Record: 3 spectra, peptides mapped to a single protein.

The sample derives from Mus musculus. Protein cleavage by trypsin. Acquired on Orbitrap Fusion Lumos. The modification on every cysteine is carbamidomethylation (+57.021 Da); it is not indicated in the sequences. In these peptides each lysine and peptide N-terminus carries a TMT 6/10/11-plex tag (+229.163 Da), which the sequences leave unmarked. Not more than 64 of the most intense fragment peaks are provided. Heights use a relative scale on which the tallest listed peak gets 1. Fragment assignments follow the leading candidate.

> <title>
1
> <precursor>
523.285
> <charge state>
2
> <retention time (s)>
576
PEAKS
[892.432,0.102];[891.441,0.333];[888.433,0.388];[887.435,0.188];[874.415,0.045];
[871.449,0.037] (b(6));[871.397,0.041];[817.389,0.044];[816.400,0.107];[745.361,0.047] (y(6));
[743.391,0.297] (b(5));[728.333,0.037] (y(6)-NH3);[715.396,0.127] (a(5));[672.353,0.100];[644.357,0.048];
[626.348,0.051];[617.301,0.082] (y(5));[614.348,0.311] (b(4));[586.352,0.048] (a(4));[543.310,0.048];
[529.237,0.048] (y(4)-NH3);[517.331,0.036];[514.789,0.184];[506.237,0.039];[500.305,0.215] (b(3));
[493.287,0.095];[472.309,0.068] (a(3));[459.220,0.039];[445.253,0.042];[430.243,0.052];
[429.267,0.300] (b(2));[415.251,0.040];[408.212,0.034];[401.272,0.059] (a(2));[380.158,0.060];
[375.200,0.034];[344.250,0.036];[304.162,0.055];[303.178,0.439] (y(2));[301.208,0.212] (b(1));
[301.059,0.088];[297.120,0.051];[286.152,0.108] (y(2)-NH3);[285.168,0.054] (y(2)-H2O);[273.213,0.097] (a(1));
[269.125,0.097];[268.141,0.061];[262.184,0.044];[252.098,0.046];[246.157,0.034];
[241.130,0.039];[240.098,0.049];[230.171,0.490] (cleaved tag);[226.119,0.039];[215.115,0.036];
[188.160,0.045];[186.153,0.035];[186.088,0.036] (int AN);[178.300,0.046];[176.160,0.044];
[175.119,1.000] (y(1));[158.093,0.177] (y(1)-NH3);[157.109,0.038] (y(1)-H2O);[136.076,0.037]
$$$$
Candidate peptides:
  AQANEQR 98%

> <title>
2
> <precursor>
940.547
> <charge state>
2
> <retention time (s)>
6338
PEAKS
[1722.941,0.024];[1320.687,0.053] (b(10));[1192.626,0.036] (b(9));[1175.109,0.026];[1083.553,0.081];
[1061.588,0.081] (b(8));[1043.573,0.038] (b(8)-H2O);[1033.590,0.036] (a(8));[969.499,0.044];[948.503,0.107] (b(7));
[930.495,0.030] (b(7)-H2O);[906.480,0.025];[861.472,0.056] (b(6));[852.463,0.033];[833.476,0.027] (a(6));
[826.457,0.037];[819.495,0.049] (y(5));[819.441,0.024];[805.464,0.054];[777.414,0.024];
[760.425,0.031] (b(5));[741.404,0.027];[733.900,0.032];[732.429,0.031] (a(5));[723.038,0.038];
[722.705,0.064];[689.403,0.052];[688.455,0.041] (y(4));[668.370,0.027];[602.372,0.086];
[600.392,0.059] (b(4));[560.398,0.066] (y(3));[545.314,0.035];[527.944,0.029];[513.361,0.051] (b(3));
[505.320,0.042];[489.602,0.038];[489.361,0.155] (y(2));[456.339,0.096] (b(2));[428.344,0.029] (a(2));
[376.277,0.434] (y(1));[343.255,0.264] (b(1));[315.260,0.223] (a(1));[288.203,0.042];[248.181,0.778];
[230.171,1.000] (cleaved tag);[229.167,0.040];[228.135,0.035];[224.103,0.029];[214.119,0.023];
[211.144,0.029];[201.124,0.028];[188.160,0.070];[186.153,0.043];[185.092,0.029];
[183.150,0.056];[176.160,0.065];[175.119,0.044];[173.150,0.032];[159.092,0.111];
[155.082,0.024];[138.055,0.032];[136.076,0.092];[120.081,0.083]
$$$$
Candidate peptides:
  ILGSCTSLMQAIK 99%

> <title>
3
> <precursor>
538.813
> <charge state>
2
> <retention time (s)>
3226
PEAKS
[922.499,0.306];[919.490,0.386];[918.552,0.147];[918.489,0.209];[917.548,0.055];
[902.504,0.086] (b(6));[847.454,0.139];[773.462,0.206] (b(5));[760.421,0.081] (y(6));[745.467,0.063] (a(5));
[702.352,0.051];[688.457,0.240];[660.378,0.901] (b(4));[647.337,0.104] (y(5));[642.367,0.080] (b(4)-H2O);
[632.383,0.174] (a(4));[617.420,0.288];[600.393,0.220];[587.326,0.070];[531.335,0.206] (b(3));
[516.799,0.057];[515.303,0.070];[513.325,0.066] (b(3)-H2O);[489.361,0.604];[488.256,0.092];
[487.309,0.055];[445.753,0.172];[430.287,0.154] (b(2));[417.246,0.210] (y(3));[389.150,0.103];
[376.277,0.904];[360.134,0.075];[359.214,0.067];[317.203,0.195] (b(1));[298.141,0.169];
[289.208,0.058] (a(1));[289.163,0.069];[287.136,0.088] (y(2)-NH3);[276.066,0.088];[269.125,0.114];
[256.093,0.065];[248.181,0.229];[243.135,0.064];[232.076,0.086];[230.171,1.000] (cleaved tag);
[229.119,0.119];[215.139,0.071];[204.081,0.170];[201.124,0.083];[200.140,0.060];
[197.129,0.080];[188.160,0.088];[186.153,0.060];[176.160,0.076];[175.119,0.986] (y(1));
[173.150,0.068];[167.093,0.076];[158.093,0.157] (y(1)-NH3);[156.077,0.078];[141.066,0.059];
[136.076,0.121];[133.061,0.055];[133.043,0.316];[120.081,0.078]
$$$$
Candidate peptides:
  SLTEIER 95%

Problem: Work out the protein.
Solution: Huntingtin-interacting protein 1 (Hip1, Q8VD75).

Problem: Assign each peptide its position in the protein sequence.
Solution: SLTEIER (453-459), AQANEQR (461-467), ILGSCTSLMQAIK (815-827).

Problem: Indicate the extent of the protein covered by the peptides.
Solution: They account for 27 of the protein's 1029 residues (3%).